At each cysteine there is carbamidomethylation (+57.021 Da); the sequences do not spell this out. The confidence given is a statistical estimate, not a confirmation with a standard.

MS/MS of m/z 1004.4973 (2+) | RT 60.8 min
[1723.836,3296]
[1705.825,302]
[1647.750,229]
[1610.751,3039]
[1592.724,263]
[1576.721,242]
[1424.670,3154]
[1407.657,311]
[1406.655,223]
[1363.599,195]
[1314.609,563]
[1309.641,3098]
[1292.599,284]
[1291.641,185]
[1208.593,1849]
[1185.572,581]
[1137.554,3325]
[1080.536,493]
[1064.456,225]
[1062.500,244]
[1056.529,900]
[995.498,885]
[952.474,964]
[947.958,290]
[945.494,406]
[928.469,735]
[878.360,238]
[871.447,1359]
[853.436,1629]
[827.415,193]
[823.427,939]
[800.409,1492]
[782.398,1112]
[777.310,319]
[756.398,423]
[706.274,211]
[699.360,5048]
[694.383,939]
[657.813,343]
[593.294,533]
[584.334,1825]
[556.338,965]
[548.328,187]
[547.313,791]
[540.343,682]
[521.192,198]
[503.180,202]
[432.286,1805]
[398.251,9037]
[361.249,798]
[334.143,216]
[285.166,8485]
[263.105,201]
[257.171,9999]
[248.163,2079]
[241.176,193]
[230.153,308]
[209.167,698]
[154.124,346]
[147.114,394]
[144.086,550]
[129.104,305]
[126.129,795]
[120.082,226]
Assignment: (+43.01)-LQIWDTAGQERFWTIT
P(correct): 90%
Modified residues: carbamylation on the N-terminus
Molecular formula: C92H134N24O27
Monoisotopic mass: 2006.9850 Da
Matched intensity: 38%
Protein: Putative Ras-related protein Rab-1C (RAB1C, Q92928)
Species: Homo sapiens
Stretches of unproven order: L1-Q2, R11-T16
Ions assigned: 120.082 -> immonium F | 129.104 -> a1 | 782.398 -> b6-H2O | 800.409 -> b6 | 823.427 -> y6 | 853.436 -> b7-H2O | 871.447 -> b7 | 928.469 -> b8 | 952.474 -> y7 | 995.498 -> parent-H2O^2 | 1056.529 -> b9 | 1080.536 -> y8 | 1137.554 -> y9 | 1185.572 -> b10 | 1208.593 -> y10 | 1291.641 -> y11-H2O | 1292.599 -> y11-NH3 | 1309.641 -> y11 | 1406.655 -> y12-H2O | 1407.657 -> y12-NH3 | 1424.670 -> y12 | 1592.724 -> y13-H2O | 1610.751 -> y13 | 1705.825 -> y14-H2O | 1723.836 -> y14

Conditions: Derived from Homo sapiens. Peptides were fragmented with HCD.